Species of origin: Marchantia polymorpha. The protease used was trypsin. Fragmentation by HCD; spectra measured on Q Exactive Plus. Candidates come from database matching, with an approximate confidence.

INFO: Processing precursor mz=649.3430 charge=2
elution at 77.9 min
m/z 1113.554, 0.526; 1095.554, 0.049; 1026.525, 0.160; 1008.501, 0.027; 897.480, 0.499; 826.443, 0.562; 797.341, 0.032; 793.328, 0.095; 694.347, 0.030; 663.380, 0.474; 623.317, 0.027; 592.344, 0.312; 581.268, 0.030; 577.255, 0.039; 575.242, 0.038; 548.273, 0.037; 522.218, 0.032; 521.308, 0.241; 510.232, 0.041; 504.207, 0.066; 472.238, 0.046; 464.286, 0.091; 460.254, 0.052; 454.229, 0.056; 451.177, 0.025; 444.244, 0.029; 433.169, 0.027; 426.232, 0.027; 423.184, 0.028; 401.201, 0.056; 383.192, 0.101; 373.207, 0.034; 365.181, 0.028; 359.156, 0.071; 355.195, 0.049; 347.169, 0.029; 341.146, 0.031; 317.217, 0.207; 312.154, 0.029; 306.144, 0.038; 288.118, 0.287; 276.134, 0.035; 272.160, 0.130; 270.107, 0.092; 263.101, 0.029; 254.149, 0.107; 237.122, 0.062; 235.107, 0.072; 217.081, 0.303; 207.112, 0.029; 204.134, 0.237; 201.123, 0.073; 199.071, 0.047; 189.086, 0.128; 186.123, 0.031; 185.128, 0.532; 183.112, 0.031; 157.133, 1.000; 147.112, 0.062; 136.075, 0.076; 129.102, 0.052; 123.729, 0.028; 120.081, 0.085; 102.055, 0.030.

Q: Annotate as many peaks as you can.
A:
ion	m/z
imm(E)	102.055
imm(F)	120.081
y(1)-H2O+	129.102
imm(Y)	136.075
y(1)+	147.112
a(2)+	157.133
LS-H2O internal	183.112
b(2)+	185.128
y(2)-H2O+	186.123
SE-CO internal	189.086
SE-H2O internal	199.071
LS internal	201.123
y(2)+	204.134
AY-CO internal	207.112
SE internal	217.081
AY internal	235.107
b(3)-H2O+	254.149
SEA-H2O internal	270.107
b(3)+	272.160
AGF internal	276.134
SEA internal	288.118
AYA internal	306.144
y(3)+	317.217
AAGF internal	347.169
a(4)+	373.207
b(4)-H2O+	383.192
b(4)+	401.201
a(5)+	444.244
b(5)-H2O+	454.229
y(4)+	464.286
b(5)+	472.238
y(5)+	521.308
y(11)-H2O++	548.273
y(6)+	592.344
y(7)+	663.380
y(8)+	826.443
y(9)+	897.480
y(10)+	1026.525
y(11)+	1113.554

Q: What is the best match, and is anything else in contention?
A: {"ALSEAYAAGFLGK": 0.99}

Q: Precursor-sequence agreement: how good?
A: m/z calculated: 649.3430. Resulting error: 0.0 ppm.